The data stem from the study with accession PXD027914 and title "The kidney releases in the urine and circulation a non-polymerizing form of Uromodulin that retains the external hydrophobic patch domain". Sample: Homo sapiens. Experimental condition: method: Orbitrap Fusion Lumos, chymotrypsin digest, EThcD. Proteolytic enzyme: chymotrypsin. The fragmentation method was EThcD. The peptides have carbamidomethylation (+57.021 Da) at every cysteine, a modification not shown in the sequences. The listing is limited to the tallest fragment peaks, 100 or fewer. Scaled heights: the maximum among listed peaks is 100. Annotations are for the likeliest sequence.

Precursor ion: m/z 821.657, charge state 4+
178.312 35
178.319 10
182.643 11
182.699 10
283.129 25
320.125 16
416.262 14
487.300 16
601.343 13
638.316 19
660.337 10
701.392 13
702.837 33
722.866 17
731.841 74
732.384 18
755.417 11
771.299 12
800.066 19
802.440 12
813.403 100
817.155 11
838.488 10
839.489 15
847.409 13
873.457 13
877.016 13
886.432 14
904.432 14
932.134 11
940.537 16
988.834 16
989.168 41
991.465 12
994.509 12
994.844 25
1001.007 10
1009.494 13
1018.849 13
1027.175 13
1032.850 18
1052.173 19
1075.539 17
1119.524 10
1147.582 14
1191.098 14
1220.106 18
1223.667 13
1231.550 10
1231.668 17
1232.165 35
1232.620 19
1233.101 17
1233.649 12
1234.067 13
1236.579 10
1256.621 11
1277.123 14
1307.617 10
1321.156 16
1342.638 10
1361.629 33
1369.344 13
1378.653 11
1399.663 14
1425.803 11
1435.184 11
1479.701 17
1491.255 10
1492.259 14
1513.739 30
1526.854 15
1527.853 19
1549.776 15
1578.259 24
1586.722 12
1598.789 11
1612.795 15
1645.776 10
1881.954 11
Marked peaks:
mz,ion
320.13,y2
660.34,y6
886.43,y8
1256.62,y12
1147.58,z20^2
1191.10,z21^2
813.40,z22^3
1277.12,z23^2
1342.64,z24^2
1399.66,z25^2
1435.18,z26^2
1052.17,z28^3
800.07,b21^3
932.13,b25^3
988.83,b27^3
1027.18,b28^3
416.26,c3
487.30,c4
601.34,c5
732.38,c6
847.41,c7
904.43,c8
991.47,c9
1119.52,c10
638.32,c11^2
702.84,c12^2
1321.16,c23^2
1491.26,c27^2
994.51,c27^3
1032.85,c28^3
1881.95,z17+H
817.16,parent-H2O^4
989.17,b27^3+i
994.84,c27^3+i
Possible identities:
1) IERANMDGSQRERLIEEGVDVPEGLAVDW (99%)
Modifications: none
Chemical formula: C139H223N41O49S
Calculated mass: 3282.5939 Da
Explained intensity: 44%
Backbone bonds with an ion: 17 of 28
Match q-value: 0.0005